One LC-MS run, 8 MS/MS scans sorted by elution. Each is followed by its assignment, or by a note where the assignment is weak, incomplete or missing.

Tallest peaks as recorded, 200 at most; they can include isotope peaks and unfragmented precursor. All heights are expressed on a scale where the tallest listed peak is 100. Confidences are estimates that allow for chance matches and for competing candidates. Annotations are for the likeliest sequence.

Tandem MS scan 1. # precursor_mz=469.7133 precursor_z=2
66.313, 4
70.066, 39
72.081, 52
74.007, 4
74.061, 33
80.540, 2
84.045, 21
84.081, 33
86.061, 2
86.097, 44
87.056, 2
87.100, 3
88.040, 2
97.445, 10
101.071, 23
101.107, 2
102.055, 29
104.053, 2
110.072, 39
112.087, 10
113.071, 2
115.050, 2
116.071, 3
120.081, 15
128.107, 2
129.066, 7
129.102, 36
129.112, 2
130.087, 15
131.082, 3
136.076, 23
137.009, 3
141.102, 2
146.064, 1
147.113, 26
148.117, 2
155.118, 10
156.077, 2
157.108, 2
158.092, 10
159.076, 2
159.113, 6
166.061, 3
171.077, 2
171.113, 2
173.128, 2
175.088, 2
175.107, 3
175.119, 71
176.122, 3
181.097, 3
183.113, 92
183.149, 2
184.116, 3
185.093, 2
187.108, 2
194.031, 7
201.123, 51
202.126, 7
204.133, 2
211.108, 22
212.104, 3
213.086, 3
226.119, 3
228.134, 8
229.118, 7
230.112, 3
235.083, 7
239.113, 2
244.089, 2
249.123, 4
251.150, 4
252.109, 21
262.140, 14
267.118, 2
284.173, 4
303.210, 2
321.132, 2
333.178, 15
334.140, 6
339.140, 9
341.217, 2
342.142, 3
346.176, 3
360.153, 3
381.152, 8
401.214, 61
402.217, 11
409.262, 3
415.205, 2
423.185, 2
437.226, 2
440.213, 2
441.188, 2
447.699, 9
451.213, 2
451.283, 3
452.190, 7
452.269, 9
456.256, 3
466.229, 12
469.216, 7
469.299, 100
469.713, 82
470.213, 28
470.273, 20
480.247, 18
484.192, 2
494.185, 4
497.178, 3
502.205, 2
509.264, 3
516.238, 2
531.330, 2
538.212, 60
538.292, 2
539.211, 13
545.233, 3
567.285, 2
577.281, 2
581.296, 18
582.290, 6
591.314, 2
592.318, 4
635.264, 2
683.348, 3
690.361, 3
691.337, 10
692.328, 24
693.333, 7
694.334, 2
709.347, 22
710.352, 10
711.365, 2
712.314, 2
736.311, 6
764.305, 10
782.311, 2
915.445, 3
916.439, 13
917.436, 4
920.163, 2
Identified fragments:
175.12 → y1
401.21 → y3
516.24 → y4
334.14 → y5^2+
159.08 → b2
423.19 → b4
538.21 → b5
635.26 → b6
764.31 → b7
157.11 → y1-H2O
158.09 → y1-NH3
74.06 → a1
131.08 → a2
736.31 → a7
469.71 → parent^2+
70.07 → imm P
84.05 → imm E-H2O
86.10 → imm L/I
88.04 → imm D
102.06 → imm E
112.09 → imm R-NH3
129.11 → imm R
87.10 → imm L/I isotope
176.12 → y1 isotope
402.22 → y3 isotope
470.21 → parent^2+ isotope
539.21 → b5 isotope
First choice: TGLEDPER + a sodium ion in place of a proton (+21.982 Da) (site open) - probable
Neutral mass: 937.412 Da

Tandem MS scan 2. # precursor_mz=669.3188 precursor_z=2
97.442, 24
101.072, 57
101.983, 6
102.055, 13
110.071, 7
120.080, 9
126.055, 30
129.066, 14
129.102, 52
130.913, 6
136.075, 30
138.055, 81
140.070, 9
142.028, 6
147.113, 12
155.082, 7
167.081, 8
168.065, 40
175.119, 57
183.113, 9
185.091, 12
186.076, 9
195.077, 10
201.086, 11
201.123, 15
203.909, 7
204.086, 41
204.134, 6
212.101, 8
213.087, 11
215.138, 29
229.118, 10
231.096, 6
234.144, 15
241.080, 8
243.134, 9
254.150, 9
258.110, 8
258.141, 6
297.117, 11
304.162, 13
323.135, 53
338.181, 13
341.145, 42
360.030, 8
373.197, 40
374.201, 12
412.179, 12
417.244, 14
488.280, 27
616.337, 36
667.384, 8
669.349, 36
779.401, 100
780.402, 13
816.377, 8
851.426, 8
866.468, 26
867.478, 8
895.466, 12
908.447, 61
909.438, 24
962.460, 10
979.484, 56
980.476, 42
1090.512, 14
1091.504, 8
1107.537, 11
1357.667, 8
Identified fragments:
175.12 → y1
304.16 → y2
417.24 → y3
488.28 → y4
616.34 → y5
779.40 → y6
908.45 → y7
979.48 → y8
1107.54 → y9
231.10 → b2
962.46 → y8-NH3
1090.51 → y9-NH3
213.09 → b2-H2O
341.15 → b3-H2O
412.18 → b4-H2O
102.06 → a1
101.07 → imm Q
136.08 → imm Y
780.40 → y6 isotope
First choice: ETQAQ(+0.98)YQALER - secure
Calculated monoisotopic mass: 1336.6259 Da
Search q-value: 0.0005
Neutral mass: 1336.623 Da

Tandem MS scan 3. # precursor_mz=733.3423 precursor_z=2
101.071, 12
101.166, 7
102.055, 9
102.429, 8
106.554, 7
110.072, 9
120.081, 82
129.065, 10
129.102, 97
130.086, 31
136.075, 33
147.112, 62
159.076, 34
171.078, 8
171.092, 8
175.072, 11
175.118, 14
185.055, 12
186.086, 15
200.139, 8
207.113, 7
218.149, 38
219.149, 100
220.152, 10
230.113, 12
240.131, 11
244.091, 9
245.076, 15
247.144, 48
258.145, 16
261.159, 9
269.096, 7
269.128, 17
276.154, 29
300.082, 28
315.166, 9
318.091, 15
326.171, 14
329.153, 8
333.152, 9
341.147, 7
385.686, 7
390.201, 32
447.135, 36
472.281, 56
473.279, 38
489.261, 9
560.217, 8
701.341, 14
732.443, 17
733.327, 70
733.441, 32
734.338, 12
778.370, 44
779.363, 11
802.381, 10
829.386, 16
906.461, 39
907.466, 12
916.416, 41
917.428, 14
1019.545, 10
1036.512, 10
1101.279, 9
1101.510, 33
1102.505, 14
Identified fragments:
147.11 → y1
276.15 → y2
390.20 → y3
489.26 → y4
778.37 → y6
906.46 → y7
1019.55 → y8
318.09 → b3
447.14 → b4
560.22 → b5
129.10 → y1-H2O
130.09 → y1-NH3
258.15 → y2-H2O
185.06 → b2-H2O
300.08 → b3-H2O
175.07 → a2
102.06 → imm E
907.47 → y7 isotope
First choice: DSDELKSW(+15.99)VNEK - favoured
Neutral mass: 1464.670 Da

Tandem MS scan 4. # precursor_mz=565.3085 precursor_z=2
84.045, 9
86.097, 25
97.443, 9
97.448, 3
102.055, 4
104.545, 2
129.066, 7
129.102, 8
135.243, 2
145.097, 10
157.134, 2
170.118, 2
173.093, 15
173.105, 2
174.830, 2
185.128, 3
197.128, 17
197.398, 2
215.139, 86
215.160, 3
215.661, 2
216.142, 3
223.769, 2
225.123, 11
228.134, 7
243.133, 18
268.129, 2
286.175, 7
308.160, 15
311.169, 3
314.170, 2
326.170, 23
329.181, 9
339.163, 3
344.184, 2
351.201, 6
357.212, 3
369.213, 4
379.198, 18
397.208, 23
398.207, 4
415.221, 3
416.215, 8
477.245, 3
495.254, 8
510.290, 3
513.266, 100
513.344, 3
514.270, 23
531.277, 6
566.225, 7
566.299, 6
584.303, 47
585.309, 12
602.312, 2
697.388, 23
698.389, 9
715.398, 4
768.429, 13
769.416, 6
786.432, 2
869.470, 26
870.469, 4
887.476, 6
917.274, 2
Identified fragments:
416.22 → y4
786.43 → y7
887.48 → y8
243.13 → b2
344.18 → b3
415.22 → b7^2+
129.10 → y1-H2O
768.43 → y7-H2O
769.42 → y7-NH3
869.47 → y8-H2O
225.12 → b2-H2O
326.17 → b3-H2O
697.39 → b6-NH3
215.14 → a2
84.05 → imm E-H2O
86.10 → imm L/I
102.06 → imm E
216.14 → a2 isotope
698.39 → b6-NH3 isotope
870.47 → y8-H2O isotope
First choice: (+42.01)-TVTLKEDPGK - outside chance
Neutral mass: 1128.602 Da

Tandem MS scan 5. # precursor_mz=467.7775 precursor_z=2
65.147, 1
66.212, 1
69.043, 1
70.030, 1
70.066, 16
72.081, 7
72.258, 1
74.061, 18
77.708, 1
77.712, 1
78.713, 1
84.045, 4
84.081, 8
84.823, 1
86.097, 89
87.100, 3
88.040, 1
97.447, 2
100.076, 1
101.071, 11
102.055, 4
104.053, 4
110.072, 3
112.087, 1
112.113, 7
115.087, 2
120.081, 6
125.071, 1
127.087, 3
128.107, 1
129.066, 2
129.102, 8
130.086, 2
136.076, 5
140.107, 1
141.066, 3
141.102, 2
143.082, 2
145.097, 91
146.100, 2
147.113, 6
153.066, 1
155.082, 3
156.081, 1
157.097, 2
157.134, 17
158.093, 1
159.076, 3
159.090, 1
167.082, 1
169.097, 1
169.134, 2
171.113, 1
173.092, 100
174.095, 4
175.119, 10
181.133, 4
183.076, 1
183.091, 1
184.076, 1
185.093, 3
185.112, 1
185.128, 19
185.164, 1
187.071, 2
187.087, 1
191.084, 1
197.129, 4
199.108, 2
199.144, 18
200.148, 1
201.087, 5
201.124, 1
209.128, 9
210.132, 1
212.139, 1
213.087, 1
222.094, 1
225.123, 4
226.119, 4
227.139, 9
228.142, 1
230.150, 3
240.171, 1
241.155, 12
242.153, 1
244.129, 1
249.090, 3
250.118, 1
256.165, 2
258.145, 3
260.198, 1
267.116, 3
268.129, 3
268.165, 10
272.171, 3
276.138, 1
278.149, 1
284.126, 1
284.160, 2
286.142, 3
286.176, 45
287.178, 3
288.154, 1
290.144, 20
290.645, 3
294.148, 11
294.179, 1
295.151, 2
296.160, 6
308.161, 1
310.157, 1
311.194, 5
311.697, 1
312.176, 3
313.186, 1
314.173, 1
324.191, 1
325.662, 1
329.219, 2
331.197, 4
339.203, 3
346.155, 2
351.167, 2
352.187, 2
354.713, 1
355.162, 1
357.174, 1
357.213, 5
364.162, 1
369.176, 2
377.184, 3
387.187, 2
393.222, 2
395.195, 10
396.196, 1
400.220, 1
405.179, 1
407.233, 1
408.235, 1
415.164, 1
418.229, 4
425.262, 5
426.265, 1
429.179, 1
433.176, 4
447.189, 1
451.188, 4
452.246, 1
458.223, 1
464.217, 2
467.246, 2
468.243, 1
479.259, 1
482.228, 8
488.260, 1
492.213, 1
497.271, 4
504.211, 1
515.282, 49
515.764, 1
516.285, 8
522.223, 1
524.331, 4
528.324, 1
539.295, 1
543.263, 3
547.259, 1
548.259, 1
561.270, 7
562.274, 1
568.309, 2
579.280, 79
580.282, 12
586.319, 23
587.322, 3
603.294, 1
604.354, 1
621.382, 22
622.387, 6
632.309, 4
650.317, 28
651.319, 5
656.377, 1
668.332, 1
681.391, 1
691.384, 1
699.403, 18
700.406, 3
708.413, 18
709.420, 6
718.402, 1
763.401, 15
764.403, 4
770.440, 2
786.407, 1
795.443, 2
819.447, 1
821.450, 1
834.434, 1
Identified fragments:
175.12 → y1
312.18 → y2
425.26 → y3
524.33 → y4
621.38 → y5
311.19 → y5^2+
708.41 → y6
354.71 → y6^2+
795.44 → y7
140.11 → b1
227.14 → b2
314.17 → b3
158.09 → y1-NH3
604.35 → y5-NH3
691.38 → y6-NH3
209.13 → b2-H2O
296.16 → b3-H2O
112.11 → a1
199.14 → a2
286.18 → a3
284.16 → internal-SPV
70.07 → imm P
72.08 → imm V
86.10 → imm L/I
110.07 → imm H
112.09 → imm R-NH3
87.10 → imm L/I isotope
200.15 → a2 isotope
210.13 → b2-H2O isotope
228.14 → b2 isotope
287.18 → a3 isotope
311.70 → y5^2+ isotope
426.27 → y3 isotope
622.39 → y5 isotope
709.42 → y6 isotope
First choice: (+26.02)-LSSPVLHR - favoured
Neutral mass: 933.540 Da

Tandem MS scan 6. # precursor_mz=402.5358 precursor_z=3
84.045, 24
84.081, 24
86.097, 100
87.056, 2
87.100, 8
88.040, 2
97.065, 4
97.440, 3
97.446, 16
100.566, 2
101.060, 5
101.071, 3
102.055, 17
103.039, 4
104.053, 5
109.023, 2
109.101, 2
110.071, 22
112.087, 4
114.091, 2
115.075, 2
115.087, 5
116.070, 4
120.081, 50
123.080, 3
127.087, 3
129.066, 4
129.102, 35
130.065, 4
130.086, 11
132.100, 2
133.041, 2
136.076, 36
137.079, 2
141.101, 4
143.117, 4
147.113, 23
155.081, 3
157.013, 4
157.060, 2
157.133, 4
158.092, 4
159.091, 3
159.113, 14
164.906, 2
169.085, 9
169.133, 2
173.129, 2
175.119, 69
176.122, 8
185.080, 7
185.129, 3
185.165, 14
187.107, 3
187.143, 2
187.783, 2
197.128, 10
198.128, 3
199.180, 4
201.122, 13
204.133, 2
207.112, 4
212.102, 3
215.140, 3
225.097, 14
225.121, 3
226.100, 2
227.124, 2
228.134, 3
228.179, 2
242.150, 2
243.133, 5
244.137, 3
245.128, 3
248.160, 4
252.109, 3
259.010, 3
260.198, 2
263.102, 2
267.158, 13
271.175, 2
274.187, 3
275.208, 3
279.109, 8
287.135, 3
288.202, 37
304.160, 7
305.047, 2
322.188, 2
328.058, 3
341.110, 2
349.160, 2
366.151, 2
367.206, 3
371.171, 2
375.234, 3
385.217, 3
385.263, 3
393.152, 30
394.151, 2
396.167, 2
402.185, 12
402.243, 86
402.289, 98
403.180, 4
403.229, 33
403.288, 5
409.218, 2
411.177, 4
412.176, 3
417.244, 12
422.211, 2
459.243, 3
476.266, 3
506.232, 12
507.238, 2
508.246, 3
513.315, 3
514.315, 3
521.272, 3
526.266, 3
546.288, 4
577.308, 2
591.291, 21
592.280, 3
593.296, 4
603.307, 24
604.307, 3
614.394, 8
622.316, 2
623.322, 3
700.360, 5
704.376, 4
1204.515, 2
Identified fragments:
175.12 → y1
304.16 → y2
417.24 → y3
546.29 → y4
603.31 → y5
700.36 → y6
279.11 → b2
393.15 → b3
506.23 → b4
158.09 → y1-NH3
287.14 → y2-NH3
84.05 → imm E-H2O
86.10 → imm L/I
87.06 → imm N
88.04 → imm D
102.06 → imm E
110.07 → imm H
112.09 → imm R-NH3
87.10 → imm L/I isotope
176.12 → y1 isotope
394.15 → b3 isotope
507.24 → b4 isotope
604.31 → y5 isotope
First choice: (+26.02)-DHNIPGELER - favoured
Neutral mass: 1204.586 Da

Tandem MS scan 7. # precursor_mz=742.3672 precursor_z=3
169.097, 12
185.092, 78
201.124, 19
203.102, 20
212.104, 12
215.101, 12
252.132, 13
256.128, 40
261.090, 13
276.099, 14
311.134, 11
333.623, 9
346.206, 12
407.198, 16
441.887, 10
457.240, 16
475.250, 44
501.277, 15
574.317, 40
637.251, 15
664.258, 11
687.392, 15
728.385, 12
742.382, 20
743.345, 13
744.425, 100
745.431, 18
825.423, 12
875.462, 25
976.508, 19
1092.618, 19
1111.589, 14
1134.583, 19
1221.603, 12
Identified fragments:
346.21 → y3
475.25 → y4
574.32 → y5
687.39 → y6
744.43 → y7
875.46 → y8
976.51 → y9
1134.58 → y11
1221.60 → y12
203.10 → b2
201.12 → y2-NH3
457.24 → y4-H2O
185.09 → b2-H2O
256.13 → b3-H2O
169.10 → internal-AP
745.43 → y7 isotope
First choice: TTAPATMSTAASGTTMGLVEQAK - probable
Calculated monoisotopic mass: 2224.0715 Da
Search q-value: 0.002
Neutral mass: 2224.080 Da
Cleavage: one end was not made by the enzyme

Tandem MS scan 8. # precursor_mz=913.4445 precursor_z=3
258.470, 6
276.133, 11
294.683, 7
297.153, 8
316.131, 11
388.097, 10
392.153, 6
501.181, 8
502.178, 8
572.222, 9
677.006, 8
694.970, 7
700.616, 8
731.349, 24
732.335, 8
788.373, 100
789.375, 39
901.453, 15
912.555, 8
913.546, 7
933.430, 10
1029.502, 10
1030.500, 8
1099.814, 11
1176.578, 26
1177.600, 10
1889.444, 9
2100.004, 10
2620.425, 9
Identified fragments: none made
First choice: none found
Neutral mass: 2737.312 Da

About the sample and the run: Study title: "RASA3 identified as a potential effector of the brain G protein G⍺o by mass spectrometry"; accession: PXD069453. The sample material stems from Mus musculus. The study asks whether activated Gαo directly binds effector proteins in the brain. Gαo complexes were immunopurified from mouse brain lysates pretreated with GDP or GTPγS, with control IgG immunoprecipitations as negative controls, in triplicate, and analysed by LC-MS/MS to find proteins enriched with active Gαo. The sample: material: whole brain lysate immunoprecipitate; treatment: control IgG IP; extract: gel plug in-gel tryptic digest. Proteolysis was carried out with trypsin. Fragmentation was carried out by HCD, with Q Exactive Plus as the instrument.